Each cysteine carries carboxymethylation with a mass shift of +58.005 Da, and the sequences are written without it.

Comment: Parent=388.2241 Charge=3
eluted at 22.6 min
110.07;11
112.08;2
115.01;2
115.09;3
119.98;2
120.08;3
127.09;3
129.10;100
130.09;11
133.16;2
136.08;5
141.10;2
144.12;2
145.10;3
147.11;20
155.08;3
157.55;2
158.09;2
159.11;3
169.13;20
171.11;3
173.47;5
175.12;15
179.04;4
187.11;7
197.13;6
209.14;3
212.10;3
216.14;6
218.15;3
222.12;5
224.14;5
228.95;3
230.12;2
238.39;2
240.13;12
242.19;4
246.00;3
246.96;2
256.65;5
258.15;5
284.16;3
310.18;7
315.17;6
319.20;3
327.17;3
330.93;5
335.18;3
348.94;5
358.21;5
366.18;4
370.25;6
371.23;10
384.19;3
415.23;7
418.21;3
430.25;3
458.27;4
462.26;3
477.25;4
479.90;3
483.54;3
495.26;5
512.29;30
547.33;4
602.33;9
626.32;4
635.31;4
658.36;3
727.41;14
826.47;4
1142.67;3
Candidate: (pyro)-QKPVSKPGPNK (near certain, 99%)
Mods: cyclisation to pyroglutamate on the N-terminus; Formula: C52H87N15O15; Calculated monoisotopic mass: 1161.6506 Da; Precursor error: -0.1 ppm; Bond coverage: 7 of 10; Order taken from the database: Q1-K2, S5-K6, P9-N10
Assignments:
y1: 147.11
y3: 358.21
y4: 415.23
y5: 512.29
y5^2: 256.65
y7: 727.41
y8: 826.47
y9^2: 462.26
b2: 240.13
y1-H2O: 129.10
y1-NH3: 130.09
y5-NH3: 495.26
b2-H2O: 222.12
internal-PVS: 284.16

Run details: Source species: Homo sapiens. Cleaved with trypsin. Run on Orbitrap Fusion.